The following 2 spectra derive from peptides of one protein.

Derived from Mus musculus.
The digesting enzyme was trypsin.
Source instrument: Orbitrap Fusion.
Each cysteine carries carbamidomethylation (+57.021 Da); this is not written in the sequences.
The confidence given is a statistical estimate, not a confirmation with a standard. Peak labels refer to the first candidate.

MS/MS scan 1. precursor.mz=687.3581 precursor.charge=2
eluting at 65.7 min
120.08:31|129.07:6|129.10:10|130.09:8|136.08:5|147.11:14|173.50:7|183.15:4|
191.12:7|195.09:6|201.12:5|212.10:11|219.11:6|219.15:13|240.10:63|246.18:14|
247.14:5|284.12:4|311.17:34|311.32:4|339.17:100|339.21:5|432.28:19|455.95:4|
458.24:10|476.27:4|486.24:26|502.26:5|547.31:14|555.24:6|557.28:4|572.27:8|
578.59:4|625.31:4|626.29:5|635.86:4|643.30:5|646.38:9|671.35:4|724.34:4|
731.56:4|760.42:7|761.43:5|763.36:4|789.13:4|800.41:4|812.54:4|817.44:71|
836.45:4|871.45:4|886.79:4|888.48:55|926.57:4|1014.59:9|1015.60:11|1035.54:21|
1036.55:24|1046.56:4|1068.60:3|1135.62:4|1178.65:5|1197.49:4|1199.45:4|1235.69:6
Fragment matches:
- b3, 339.17
- y8, 817.44
- b2, 240.10
- y9, 888.48
- a3, 311.17
- imm. F, 120.08
- b4, 486.24
- y10 13C, 1036.55
- y10, 1035.54
- y4, 432.28
- y1, 147.11
- y5, 547.31
- y2, 246.18
- internal VF-28, 219.15
- a2, 212.10
- y1-18, 129.10
- a4, 458.24
- y6, 646.38
- y1-17, 130.09
- y7, 760.42
- internal FA-28, 191.12
- internal AG, 129.07
- internal FA, 219.11
- internal VF, 247.14
- y8-17, 800.41
- y9-17, 871.45
- b5, 557.28
Matches:
1. (-17.03)-QQVFAGNVDSVVK - confident, 99%

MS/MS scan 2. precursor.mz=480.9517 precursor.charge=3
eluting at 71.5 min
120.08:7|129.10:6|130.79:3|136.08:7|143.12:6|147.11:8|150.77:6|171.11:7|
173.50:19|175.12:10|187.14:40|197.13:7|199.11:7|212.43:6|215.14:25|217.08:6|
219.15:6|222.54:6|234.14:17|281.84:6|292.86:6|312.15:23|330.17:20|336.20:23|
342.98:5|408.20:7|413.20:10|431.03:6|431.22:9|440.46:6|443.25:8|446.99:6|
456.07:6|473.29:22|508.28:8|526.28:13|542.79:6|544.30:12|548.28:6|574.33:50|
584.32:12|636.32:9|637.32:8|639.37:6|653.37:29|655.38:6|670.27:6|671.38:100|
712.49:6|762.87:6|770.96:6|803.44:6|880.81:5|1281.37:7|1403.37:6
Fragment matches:
- y6, 671.38
- y5, 574.33
- a2, 187.14
- y6-18, 653.37
- b2, 215.14
- y6^2+, 336.20
- b3-18, 312.15
- y4, 473.29
- b3, 330.17
- b5-18, 526.28
- b5, 544.30
- y1, 175.12
- b4-18, 413.20
- b4, 431.22
- internal LDTL, 443.25
- internal PT-28, 171.11
- b2-18, 197.13
- internal PT, 199.11
- internal DT, 217.08
- b6-18, 639.37
Matches:
1. TLDTLLLPTANIR - confident, 99%

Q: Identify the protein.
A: Ras GTPase-activating-like protein IQGAP2 (Iqgap2, Q3UQ44).